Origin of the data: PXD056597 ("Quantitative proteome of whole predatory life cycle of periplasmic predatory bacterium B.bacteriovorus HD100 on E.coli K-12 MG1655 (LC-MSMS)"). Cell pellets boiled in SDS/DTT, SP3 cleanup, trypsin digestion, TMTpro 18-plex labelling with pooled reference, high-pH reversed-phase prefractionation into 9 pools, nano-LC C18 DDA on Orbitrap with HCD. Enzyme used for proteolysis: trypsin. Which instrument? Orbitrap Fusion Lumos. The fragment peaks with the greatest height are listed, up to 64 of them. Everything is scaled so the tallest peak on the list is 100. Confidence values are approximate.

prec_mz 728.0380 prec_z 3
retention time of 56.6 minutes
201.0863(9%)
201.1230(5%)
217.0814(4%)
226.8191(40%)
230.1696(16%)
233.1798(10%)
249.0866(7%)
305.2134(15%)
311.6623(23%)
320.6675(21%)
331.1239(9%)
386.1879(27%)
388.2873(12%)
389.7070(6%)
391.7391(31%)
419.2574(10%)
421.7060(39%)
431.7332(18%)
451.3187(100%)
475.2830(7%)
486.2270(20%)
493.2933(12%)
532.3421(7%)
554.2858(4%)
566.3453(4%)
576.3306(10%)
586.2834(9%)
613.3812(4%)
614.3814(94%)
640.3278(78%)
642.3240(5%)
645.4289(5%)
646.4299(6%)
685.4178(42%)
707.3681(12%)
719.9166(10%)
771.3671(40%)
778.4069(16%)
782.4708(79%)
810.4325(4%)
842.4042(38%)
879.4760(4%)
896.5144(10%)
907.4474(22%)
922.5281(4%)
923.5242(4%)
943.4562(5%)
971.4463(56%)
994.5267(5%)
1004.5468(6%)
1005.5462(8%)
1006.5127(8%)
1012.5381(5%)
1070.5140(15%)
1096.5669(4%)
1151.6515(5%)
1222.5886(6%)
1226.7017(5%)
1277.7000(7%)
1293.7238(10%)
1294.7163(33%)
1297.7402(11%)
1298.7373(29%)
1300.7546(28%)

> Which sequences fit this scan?
[TMTpro]-STM[Oxidation]MAEVTDNPAYK[TMTpro]
Reliability: 0.99
Runners-up: none

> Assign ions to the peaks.
- int AE, 201.09
- int VT, 201.12
- int TD, 217.08
- cleaved tag, 305.21
- int TDN, 331.12
- y(4)^2+, 391.74
- y(1), 451.32
- b(2)-H2O, 475.28
- b(2), 493.29
- b(3)-CH4SO, 576.33
- y(2), 614.38
- b(3), 640.33
- y(3), 685.42
- b(4)-CH4SO, 707.37
- b(4), 771.37
- b(5)-CH4SO, 778.41
- y(4), 782.47
- b(5), 842.40
- y(5), 896.51
- b(6)-CH4SO, 907.45
- a(6), 943.46
- b(6), 971.45
- b(7)-CH4SO, 1006.51
- b(7), 1070.51
- b(9)-CH4SO, 1222.59

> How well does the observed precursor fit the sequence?
Error in ppm: -1.0 (calculated m/z 728.0387).

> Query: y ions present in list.
y1, y2, y3, y4 and y5.

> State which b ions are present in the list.
b2, b3, b4, b5, b6 and b7.